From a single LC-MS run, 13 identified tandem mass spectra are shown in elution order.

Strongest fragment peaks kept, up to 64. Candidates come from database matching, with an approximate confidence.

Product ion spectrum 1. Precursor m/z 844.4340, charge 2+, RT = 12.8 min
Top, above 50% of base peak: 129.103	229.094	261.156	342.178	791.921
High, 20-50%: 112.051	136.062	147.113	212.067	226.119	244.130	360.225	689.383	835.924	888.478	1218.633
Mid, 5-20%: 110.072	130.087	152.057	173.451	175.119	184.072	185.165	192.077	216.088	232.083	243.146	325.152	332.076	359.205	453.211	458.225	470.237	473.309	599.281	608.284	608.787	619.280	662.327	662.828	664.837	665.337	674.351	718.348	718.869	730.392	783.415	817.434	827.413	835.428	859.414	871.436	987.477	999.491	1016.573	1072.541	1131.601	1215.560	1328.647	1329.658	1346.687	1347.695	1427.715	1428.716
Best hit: NNLQSDKAQSELVNK
Conf.: near certain, 99%
Competing matches: none
Mass error: -0.1 ppm
Share of listed intensity explained: 65%
Interpreted peaks: y1-H2O at 129.103, y1-NH3 at 130.087, y1 at 147.113, b2-NH3 at 212.067, b2 at 229.094, y2-H2O at 243.146, y2-NH3 at 244.130, y2 at 261.156, b3-NH3 at 325.152, b3 at 342.178, y3 at 360.225, b4-NH3 at 453.211, internal QSEL at 458.225, b4 at 470.237, y4 at 473.309, b11-H2O^2+ at 599.281, b11^2+ at 608.284, b11^2+ isotope at 608.787, y12-NH3^2+ at 665.337, y6 at 689.383, y13^2+ at 730.392, precursor-H2O^2+ at 835.428, precursor-NH3^2+ at 835.924, b8 at 871.436, y8 at 888.478, b9 at 999.491, y9 at 1016.573, y10 at 1131.601, b11 at 1215.560, y11 at 1218.633, b12 at 1328.647, y12-NH3 at 1329.658, y12 at 1346.687, y12 isotope at 1347.695, b13 at 1427.715, b13 isotope at 1428.716

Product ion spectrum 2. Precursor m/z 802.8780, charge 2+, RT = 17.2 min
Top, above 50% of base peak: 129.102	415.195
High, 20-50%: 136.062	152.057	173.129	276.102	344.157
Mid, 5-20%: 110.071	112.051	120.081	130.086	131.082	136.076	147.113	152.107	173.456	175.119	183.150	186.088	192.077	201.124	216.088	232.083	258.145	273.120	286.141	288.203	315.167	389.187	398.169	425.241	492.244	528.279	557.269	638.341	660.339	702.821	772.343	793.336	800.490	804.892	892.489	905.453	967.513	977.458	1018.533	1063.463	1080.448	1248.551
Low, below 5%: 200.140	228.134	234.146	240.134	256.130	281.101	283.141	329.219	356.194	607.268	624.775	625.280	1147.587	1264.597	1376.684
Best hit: SIGVGQYQHDMNQK
Conf.: very likely, 90%
Competing matches: none
Mass error: +0.1 ppm
Share of listed intensity explained: 27%
Interpreted peaks: Imm-H at 110.071, y1-H2O at 129.102, y1-NH3 at 130.086, Imm-Y at 136.076, y1 at 147.113, a2 at 173.129, b2 at 201.124, b3-H2O at 240.134, b3 at 258.145, y10^2+ at 624.775, y10^2+ isotope at 625.280, y12^2+ at 702.821, y6 at 772.343, y8 at 1063.463, y10 at 1248.551

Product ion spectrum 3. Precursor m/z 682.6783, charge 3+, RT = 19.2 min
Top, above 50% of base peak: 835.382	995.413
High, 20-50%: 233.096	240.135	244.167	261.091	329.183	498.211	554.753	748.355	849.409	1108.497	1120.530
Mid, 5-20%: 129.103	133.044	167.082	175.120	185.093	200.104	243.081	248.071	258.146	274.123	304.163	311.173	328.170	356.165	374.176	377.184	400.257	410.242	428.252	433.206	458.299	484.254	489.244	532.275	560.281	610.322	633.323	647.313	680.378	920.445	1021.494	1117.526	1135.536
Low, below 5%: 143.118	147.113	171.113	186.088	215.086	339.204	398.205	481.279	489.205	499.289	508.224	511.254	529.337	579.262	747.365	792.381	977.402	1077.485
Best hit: ASVAVAQANVNTATTSANNNK
Conf.: near certain, 99%
Competing matches: none
Mass error: -0.3 ppm
Share of listed intensity explained: 33%
Interpreted peaks: y1-H2O at 129.103, y1 at 147.113, b3-H2O at 240.135, b3 at 258.146, b4-H2O at 311.173, b4 at 329.183, a5 at 400.257, b5-H2O at 410.242, b5 at 428.252, b6-H2O at 481.279, y4 at 489.244, b6 at 499.289, y10^2+ at 511.254, y5 at 560.281, b7-NH3 at 610.322, y6 at 647.313, b8-H2O at 680.378, y7 at 748.355, y8 at 849.409, y9 at 920.445, y10 at 1021.494, y11-H2O at 1117.526, y11 at 1135.536

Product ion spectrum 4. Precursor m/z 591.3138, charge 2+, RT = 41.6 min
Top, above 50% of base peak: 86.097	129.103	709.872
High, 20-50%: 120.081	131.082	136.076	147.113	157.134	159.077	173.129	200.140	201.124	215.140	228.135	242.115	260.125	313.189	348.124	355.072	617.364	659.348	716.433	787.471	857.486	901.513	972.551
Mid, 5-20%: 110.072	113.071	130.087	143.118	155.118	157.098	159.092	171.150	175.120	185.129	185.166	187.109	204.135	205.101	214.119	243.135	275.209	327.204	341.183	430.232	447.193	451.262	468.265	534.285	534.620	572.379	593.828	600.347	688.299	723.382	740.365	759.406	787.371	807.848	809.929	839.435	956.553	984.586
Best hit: TGIAVFYPEGK
Conf.: near certain, 99%
Competing matches: none
Mass error: +0.2 ppm
Share of listed intensity explained: 30%
Interpreted peaks: Imm-L/I at 86.097, Imm-F at 120.081, y1-H2O at 129.103, y1-NH3 at 130.087, a2 at 131.082, Imm-Y at 136.076, y1 at 147.113, b2 at 159.077, y2-NH3 at 187.109, y2 at 204.135, y4 at 430.232, internal YPEG at 447.193, y6 at 740.365, y7 at 839.435

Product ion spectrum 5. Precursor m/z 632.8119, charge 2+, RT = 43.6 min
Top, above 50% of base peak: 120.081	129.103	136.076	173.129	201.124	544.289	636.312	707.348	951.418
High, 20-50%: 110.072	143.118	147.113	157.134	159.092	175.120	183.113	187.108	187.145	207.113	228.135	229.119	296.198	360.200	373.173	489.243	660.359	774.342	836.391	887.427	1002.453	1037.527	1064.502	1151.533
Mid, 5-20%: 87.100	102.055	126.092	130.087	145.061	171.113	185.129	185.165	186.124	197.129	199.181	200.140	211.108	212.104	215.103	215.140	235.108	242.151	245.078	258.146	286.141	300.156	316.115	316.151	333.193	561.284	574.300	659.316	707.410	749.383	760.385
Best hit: ISIDEAFEANR
Conf.: near certain, 99%
Competing matches: none
Mass error: -0.2 ppm
Share of listed intensity explained: 39%
Interpreted peaks: Imm-E at 102.055, Imm-F at 120.081, a2 at 173.129, y1 at 175.120, b2-H2O at 183.113, b2 at 201.124, b3-H2O at 296.198, internal DEA at 316.115, internal SID at 316.151, y3 at 360.200, y4 at 489.243, y5 at 636.312, y6 at 707.348, y7 at 836.391, y8 at 951.418, y9 at 1064.502, y10 at 1151.533

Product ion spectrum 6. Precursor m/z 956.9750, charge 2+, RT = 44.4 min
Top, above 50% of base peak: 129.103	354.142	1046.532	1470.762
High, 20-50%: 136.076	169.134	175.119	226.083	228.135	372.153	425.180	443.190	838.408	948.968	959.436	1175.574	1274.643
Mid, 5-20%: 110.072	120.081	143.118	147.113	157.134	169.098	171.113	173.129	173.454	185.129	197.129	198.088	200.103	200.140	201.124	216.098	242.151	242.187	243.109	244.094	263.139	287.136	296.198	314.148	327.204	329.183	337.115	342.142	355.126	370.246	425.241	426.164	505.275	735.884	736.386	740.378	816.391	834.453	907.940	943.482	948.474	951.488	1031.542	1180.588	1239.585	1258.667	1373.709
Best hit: ENQAPVVEPDMVVTGATR
Conf.: near certain, 99%
Competing matches: none
Mass error: -0.3 ppm
Share of listed intensity explained: 54%
Interpreted peaks: internal AP at 169.098, internal PV-CO at 169.134, internal VT-CO at 173.129, y1 at 175.119, internal PV at 197.129, internal QA at 200.103, internal VT at 201.124, a2 at 216.098, b2-H2O at 226.083, internal NQ at 243.109, b2 at 244.094, internal PVV at 296.198, internal NQA at 314.148, internal VTGA at 329.183, b3-H2O at 354.142, b3-NH3 at 355.126, b3 at 372.153, b4-H2O at 425.180, internal PVVE at 425.241, b4-NH3 at 426.164, b4 at 443.190, y5 at 505.275, y14^2+ at 735.884, y14^2+ isotope at 736.386, y8 at 834.453, y10 at 1046.532, y11 at 1175.574, y12 at 1274.643, y13 at 1373.709, y14 at 1470.762

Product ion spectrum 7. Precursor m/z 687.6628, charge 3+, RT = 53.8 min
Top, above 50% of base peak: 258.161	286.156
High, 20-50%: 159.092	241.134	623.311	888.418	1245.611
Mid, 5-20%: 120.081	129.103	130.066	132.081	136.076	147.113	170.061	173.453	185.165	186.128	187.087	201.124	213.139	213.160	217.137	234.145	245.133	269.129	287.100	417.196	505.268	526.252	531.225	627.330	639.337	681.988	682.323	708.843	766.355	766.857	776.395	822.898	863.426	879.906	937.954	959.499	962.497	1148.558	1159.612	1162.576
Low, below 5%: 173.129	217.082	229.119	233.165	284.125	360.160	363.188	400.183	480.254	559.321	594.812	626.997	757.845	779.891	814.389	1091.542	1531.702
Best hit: WVMIDGNPGEVSHIYESK
Conf.: near certain, 99%
Competing matches: none
Mass error: -0.4 ppm
Share of listed intensity explained: 75%
Interpreted peaks: y1-H2O at 129.103, Imm-Y at 136.076, y1 at 147.113, Imm-W at 159.092, internal ID-CO at 201.124, internal ES at 217.082, internal MI-CO at 217.137, internal ID at 229.119, y2 at 234.145, internal MI at 245.133, a2 at 258.161, internal PGE at 284.125, b2 at 286.156, internal DGN at 287.100, internal MID at 360.160, y3 at 363.188, internal IDGN at 400.183, b3 at 417.196, y4 at 526.252, y11^2+ at 623.311, y5 at 639.337, precursor-NH3^3+ at 681.988, precursor-NH3^3+ isotope at 682.323, y13^2+ at 708.843, y14-NH3^2+ at 757.845, y14^2+ at 766.355, y14^2+ isotope at 766.857, y6 at 776.395, y15-NH3^2+ at 814.389, y15^2+ at 822.898, y7 at 863.426, y16-NH3^2+ at 879.906, y16^2+ at 888.418, y17^2+ at 937.954, y8 at 962.497, y9 at 1091.542, y10 at 1148.558, y11 at 1245.611, y14 at 1531.702

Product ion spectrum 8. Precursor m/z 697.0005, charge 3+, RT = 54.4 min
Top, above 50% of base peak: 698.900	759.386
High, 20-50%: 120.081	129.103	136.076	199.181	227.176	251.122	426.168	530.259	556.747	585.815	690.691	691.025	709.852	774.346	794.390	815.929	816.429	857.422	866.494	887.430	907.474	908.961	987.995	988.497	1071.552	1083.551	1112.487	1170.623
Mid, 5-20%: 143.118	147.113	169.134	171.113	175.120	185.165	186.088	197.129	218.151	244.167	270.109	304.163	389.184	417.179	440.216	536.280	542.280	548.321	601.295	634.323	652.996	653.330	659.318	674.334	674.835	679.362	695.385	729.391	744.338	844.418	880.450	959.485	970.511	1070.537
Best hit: LNEYAANTEPVIDYYASR
Conf.: very likely, 90%
Competing matches: none
Mass error: -0.2 ppm
Share of listed intensity explained: 11%
Interpreted peaks: Imm-Y at 136.076, y1 at 175.120, y9^2+ at 542.280, y5 at 659.318, y6 at 774.346, y7 at 887.430, y9 at 1083.551

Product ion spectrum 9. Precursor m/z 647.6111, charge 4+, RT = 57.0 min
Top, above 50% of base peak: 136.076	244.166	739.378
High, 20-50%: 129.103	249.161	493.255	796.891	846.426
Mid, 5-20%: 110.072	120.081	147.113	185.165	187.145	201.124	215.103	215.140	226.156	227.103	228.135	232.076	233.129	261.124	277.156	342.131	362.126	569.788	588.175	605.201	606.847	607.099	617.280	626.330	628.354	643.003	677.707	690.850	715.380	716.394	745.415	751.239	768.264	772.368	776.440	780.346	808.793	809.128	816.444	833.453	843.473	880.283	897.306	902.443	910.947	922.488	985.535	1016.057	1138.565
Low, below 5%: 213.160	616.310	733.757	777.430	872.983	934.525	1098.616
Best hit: YPQGGIVKIEAPVHISNLNVVDPK
Conf.: near certain, 99%
Competing matches: none
Mass error: -0.6 ppm
Share of listed intensity explained: 53%
Interpreted peaks: Imm-H at 110.072, y1-H2O at 129.103, Imm-Y at 136.076, y1 at 147.113, internal IV-CO at 185.165, internal IS at 201.124, internal IV at 213.160, internal VD at 215.103, y2-H2O at 226.156, internal NL at 228.135, a2 at 233.129, y2 at 244.166, b2 at 261.124, y23^4+ at 606.847, y23^4+ isotope at 607.099, b6 at 616.310, b19^3+ at 677.707, b7 at 715.380, y21^3+ at 733.757, b14^2+ at 745.415, y22^3+ at 776.440, y23^3+ at 808.793, y23^3+ isotope at 809.128, y15^2+ at 816.444, b8 at 843.473, y16^2+ at 872.983, y9 at 985.535, b19^2+ at 1016.057, y10 at 1098.616

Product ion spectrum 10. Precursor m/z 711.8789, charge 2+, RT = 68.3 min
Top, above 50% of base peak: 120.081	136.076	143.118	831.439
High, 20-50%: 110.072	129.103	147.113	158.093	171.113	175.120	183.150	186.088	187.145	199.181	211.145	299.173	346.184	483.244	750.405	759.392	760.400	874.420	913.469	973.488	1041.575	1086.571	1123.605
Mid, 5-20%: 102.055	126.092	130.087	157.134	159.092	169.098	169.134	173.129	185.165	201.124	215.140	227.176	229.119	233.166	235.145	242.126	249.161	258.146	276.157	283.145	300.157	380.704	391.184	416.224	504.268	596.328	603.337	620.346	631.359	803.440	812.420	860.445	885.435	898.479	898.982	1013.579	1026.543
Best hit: AVEPLYFVIDEK
Conf.: near certain, 99%
Competing matches: none
Mass error: -0.7 ppm
Share of listed intensity explained: 37%
Interpreted peaks: Imm-E at 102.055, Imm-F at 120.081, y1-H2O at 129.103, y1-NH3 at 130.087, Imm-Y at 136.076, a2 at 143.118, y1 at 147.113, b2 at 171.113, y2-H2O at 258.146, y2 at 276.157, b3 at 300.157, y3 at 391.184, y4 at 504.268, y5 at 603.337, internal PLYFV at 620.346, y6 at 750.405, y7 at 913.469, y9 at 1123.605

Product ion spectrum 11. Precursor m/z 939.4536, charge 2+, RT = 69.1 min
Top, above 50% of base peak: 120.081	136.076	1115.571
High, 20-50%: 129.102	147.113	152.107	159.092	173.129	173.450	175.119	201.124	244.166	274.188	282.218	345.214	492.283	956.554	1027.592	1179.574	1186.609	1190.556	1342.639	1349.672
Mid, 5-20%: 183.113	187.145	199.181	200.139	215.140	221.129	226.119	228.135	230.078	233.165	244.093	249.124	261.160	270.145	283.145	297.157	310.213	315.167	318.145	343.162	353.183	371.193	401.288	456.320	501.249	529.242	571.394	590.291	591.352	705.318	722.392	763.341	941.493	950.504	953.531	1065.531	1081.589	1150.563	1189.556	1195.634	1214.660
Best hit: VTSTFYNDDIMVFTPK
Conf.: near certain, 99%
Competing matches: none
Mass error: +0.5 ppm
Share of listed intensity explained: 37%
Interpreted peaks: Imm-F at 120.081, y1-H2O at 129.102, Imm-Y at 136.076, y1 at 147.113, a2 at 173.129, b2-H2O at 183.113, b2 at 201.124, y2 at 244.166, b3-H2O at 270.145, y3 at 345.214, b4-H2O at 371.193, y4 at 492.283, y10^2+ at 590.291, y5 at 591.352, y6 at 722.392, y8 at 950.504, y9 at 1065.531, y10 at 1179.574, y11 at 1342.639

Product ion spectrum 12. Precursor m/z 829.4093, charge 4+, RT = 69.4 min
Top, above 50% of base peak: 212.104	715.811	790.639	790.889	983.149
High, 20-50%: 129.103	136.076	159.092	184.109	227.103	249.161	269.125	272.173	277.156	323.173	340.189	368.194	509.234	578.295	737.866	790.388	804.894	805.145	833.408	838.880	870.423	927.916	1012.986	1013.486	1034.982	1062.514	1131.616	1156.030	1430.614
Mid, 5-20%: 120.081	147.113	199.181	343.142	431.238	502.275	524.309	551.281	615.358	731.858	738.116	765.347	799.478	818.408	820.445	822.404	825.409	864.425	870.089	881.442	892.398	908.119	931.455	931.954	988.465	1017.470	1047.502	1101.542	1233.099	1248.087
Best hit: VGPNPEIIAIYDDKIFVPNSDGMNHPNYGK
Conf.: very likely, 90%
Competing matches: none
Mass error: +0.1 ppm
Share of listed intensity explained: 45%
Interpreted peaks: Imm-F at 120.081, a2 at 129.103, Imm-Y at 136.076, y1 at 147.113, internal GPN at 269.125, internal PEI at 340.189, b4 at 368.194, y9^2+ at 509.234, internal PEIIA at 524.309, internal PNPEI at 551.281, y5 at 578.295, y13^2+ at 715.811, y14^2+ at 765.347, y28^4+ at 790.388, y28^4+ isotope at 790.639, y28^4+ 2nd isotope at 790.889, y15^2+ at 838.880, y23^3+ at 870.089, y23^3+ isotope at 870.423, y26^3+ at 983.149, y20^2+ at 1156.030, y22^2+ at 1248.087, y13 at 1430.614
Probably co-isolated: GTGIADTELALLAGAQR (2+), giving y4 at 431.238, y5 at 502.275, y6 at 615.358, y8 at 799.478

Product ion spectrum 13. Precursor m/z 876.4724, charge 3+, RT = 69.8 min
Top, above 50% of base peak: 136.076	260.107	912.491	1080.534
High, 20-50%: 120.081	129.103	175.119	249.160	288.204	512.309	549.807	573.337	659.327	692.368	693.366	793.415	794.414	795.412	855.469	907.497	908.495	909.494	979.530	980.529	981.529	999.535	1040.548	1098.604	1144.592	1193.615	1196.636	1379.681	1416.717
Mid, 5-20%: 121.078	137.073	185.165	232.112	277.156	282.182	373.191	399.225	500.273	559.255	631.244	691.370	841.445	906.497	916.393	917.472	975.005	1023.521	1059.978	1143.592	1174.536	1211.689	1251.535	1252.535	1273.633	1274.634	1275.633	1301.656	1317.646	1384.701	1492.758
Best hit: EVLKDETIAVIGYGVQGPGQGLDLR
Conf.: very likely, 90%
Competing matches: none
Mass error: -0.5 ppm
Share of listed intensity explained: 34%
Interpreted peaks: Imm-Y at 136.076, y1 at 175.119, y2 at 288.204, internal GLDL at 399.225, b9^2+ at 500.273, b10^2+ at 549.807, y5 at 573.337, y17-H2O^2+ at 841.445, y8 at 855.469, y9 at 912.491, b9-H2O at 981.529, b9 at 999.535, y10-NH3 at 1023.521, y10 at 1040.548, b10 at 1098.604, y12 at 1196.636, b11 at 1211.689, y14 at 1416.717

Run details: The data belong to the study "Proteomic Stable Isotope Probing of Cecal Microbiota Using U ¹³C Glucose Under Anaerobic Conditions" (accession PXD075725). The proteins had been digested by trypsin. Acquisition: HCD on Orbitrap Fusion Lumos.